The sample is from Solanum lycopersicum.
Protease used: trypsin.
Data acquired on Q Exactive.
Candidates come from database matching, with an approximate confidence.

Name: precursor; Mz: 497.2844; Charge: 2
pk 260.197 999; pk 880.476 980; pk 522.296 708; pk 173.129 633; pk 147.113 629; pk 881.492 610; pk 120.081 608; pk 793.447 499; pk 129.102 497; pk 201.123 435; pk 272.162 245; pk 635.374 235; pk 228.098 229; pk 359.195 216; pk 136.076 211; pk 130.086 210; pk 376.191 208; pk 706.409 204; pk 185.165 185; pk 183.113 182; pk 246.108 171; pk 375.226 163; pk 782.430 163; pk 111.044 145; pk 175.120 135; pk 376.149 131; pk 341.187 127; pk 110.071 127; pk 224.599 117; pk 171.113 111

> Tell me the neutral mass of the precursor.
Evaluating 2 × (m/z − 1.00728) gives 992.554 Da.

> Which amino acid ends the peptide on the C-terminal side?
Lysine, K.

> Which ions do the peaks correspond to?
y1 +K at 147.113; y2 +L at 260.197; y3 +D at 375.226; y4 +F at 522.296; y5 +L at 635.374; y6 +A at 706.409; y7 +S at 793.447; y8 +S at 880.476; b2 +IS at 201.123; b4 +SA at 359.195; y1-H2O at 129.102; y1-NH3 at 130.086; b2-H2O at 183.113; b4-H2O at 341.187; a2 at 173.129; int. SSA-H2O at 228.098; int. SSA at 246.108; int. SAL at 272.162; Imm-F at 120.081

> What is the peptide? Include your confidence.
ISSALFDLK
Match confidence: 0.99

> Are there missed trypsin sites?
None.

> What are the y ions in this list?
y1, y2, y3, y4, y5, y6, y7 and y8.

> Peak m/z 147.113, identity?
The annotation at m/z 147.113 is y1, which stands for the last residue (K), charge 1+.